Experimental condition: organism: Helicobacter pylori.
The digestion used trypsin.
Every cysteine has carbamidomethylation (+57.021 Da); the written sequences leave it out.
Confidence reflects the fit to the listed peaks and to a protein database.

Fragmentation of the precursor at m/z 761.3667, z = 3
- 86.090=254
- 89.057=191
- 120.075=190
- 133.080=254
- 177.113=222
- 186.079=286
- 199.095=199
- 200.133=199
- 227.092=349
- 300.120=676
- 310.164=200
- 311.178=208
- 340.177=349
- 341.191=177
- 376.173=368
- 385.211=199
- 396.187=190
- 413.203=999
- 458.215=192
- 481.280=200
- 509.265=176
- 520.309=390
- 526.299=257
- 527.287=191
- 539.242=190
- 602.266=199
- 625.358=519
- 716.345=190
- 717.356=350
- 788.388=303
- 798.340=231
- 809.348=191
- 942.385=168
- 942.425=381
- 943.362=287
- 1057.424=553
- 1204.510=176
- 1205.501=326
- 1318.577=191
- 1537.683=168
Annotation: 1057.424 -> y9; 798.340 -> y6; 527.287 -> b5; 396.187 -> b4-H2O; 509.265 -> b5-H2O; 1204.510 -> y10; 942.385 -> y8
Best candidate: DANLIVLPELFDSGYCVNDK
Reliability: 0.90
PTMs: only the fixed ones
Formula: C101H156N24O34S
Calculated monoisotopic mass: 2281.0936 Da
Cleavages seen: 5 of 19
Organism: Helicobacter pylori
Residues whose order the peaks leave open: D1-I5, V6-L10, S13-G14, Y15-K20